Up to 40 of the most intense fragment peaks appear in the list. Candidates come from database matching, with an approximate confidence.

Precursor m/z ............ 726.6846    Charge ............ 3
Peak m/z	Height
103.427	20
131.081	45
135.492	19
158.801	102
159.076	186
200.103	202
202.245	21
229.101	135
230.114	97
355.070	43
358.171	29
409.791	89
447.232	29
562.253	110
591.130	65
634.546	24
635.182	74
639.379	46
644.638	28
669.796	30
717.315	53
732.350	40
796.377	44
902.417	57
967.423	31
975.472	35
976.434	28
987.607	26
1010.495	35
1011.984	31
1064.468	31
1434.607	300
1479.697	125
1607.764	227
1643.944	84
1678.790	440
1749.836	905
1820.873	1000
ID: GTAQYGVTKFSDLTEEEFR
Match probability: 0.60
Runners-up: nothing close
Labelled peaks: 131.081 [a2]; 159.076 [b2]; 230.114 [b3]; 358.171 [b4]; 902.417 [y15-NH3^2+]; 1010.495 [y17^2+]; 1820.873 [y15]

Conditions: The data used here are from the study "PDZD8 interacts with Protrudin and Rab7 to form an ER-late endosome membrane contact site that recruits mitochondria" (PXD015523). This sample is of Homo sapiens origin. Sample conditions: strain: HCT116; material: cells; treatment: DSP crosslinking; extract: immunoprecipitation, on-bead tryptic digest. Enzyme used for proteolysis: trypsin. Spectra were acquired on Q Exactive Plus. Fragments with a clear isotope pattern were recalculated as singly charged ions.